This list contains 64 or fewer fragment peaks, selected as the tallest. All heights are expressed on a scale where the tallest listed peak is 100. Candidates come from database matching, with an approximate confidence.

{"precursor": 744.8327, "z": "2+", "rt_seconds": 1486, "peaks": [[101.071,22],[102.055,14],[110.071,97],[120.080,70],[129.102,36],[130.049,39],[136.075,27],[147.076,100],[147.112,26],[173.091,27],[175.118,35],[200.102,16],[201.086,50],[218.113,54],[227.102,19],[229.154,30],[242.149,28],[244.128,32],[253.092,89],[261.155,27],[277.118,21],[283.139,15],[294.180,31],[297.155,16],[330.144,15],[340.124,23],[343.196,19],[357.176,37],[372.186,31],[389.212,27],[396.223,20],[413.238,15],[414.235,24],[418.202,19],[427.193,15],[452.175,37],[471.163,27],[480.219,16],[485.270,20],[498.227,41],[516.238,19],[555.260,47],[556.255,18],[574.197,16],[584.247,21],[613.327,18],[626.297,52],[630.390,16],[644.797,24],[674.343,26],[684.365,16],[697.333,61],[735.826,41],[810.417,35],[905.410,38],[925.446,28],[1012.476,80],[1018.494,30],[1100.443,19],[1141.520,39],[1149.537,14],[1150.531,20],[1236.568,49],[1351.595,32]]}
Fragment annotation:
  147.112 y1 +K
  261.155 y3 +GG
  389.212 y4 +Q
  674.343 y7 +GLD
  905.410 y9 +C(cam)A
  1018.494 y10 +I
  1149.537 y11 +M
  1236.568 y12 +S
  1351.595 y13 +D
  253.092 b2 +HD
  340.124 b3 +S
  471.163 b4 +M
  584.247 b5 +I
  1100.443 b10
  129.102 y1-H2O
  244.128 y3-NH3
  372.186 y4-NH3
  556.255 a5
  735.826 p-H2O++
  242.149 AGL internal
  357.176 LDQ internal
  101.071 immonium Q
  110.071 immonium H
Call: HDSMIC(cam)AGLDQGGK, probability 0.99
Mods: carbamidomethylation on C6; Elemental formula: C59H97N19O22S2; Calculated mass: 1487.6497 Da; Mass error: +0.8 ppm; Intensity explained: 38%; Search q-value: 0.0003; Source protein: Uncharacterized protein LOC116301615 (LOC116301615, A0A6P8IID2); Location: 1263-1276; Neutral mass: 1487.651 Da; Specificity: one end was not made by the enzyme

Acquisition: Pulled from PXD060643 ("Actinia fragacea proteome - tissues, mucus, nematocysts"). Sample: Actinia fragacea. Experimental condition: extract: SDT buffer protein extract, trypsin digest. Digestion enzyme: trypsin. Fragment spectra were generated by HCD and measured on Q Exactive HF.